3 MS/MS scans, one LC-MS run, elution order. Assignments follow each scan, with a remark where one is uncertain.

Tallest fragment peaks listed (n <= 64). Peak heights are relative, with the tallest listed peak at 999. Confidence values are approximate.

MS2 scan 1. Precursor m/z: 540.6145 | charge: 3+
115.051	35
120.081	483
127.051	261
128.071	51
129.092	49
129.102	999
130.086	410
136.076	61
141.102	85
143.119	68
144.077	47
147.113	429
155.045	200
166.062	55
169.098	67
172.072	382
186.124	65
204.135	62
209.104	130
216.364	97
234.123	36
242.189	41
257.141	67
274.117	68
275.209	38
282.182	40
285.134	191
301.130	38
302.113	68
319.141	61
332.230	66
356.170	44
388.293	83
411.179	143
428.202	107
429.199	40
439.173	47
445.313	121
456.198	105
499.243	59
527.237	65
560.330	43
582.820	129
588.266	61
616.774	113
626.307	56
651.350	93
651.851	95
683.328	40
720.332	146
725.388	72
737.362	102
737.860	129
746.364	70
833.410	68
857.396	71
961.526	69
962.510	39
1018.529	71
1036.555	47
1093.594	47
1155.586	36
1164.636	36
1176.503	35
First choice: GNFHAVYRDDLK(+57.02)K
Assignment confidence: moderate, 70%
Ions assigned:
ion	m/z
F immonium	120.081
y1-H2O	129.102
y1-NH3	130.086
Y immonium	136.076
a2	144.077
y1	147.113
b2-NH3	155.045
b2	172.072
internal HA	209.104
internal FH-CO	257.141
internal FH	285.134
b3-H2O	301.130
b3-NH3	302.113
b3	319.141
y2	332.230
internal FHA	356.170
a4	428.202
b4-NH3	439.173
y3	445.313
b4	456.198
a5	499.243
b5	527.237
y4	560.330
y9(2+)	582.820
b10(2+)	588.266
b6	626.307
y10(2+)	651.350
y10(2+) M+1	651.851
b12(2+)	737.362
b12(2+) M+1	737.860
y8	1093.594
y9	1164.636

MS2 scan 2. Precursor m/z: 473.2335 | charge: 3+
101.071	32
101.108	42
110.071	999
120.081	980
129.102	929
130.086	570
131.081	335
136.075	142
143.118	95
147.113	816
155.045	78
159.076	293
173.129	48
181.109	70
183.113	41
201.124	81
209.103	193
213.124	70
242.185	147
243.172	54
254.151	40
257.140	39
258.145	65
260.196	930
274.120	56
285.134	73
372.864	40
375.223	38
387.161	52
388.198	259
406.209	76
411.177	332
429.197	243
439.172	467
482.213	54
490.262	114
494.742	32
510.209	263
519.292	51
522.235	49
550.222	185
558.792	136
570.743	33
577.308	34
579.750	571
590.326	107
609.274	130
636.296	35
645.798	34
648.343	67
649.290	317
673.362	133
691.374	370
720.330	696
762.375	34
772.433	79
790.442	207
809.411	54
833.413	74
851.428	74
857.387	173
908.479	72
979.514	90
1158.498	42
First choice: GN(-17.03)FHAVYRDDLK
Assignment confidence: moderate, 70%
Ions assigned:
ion	m/z
K immonium	101.108
H immonium	110.071
F immonium	120.081
y1-H2O	129.102
y1-NH3	130.086
Y immonium	136.075
y1	147.113
b2	155.045
internal HA-CO	181.109
internal HA	209.103
y2-H2O	242.185
y2-NH3	243.172
internal FH-CO	257.140
y2	260.196
a3	274.120
internal FH	285.134
y9(3+)	372.864
y3	375.223
internal RDD	387.161
a4	411.177
b4	439.172
a5	482.213
y8(2+)	490.262
b5	510.209
b9(2+)	522.235
internal YRDD	550.222
y9(2+)	558.792
b10-H2O(2+)	570.743
b10(2+)	579.750
b6	609.274
b11(2+)	636.296
y6	809.411
y7	908.479
y8	979.514
b10	1158.498

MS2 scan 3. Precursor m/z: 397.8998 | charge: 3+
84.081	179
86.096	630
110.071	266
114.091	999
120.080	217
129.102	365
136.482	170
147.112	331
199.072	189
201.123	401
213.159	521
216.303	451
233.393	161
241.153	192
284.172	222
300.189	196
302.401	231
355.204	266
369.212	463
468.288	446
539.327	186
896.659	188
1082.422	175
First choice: (+42.01)-VVAGVANALAHK
Assignment confidence: strong, 90%
Chemical formula: C53H90N16O15; Bonds covered: 7 of 11; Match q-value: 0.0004
Ions assigned:
ion	m/z
K-NH3 immonium	84.081
L/I immonium	86.096
H immonium	110.071
a1	114.091
y1-H2O	129.102
y1	147.112
a2	213.159
b2	241.153
y2	284.172
y3	355.204
b4	369.212
b5	468.288
b6	539.327

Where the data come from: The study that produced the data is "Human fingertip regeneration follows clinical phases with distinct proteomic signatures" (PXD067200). Taxonomy: Homo sapiens. Wound fluid proteins separated by gel; gel regions excised, reduced, alkylated, in-gel trypsin digested; retention time peptide standards spiked; nano-LC with trap column, 90 min gradient; Q Exactive HF data-dependent acquisition, label-free. Conditions of this sample: material: wound fluid; clinical group: fingertip amputation wound; treatment: silicone finger cap. The digestion used trypsin. The peptides were measured on Q Exactive HF.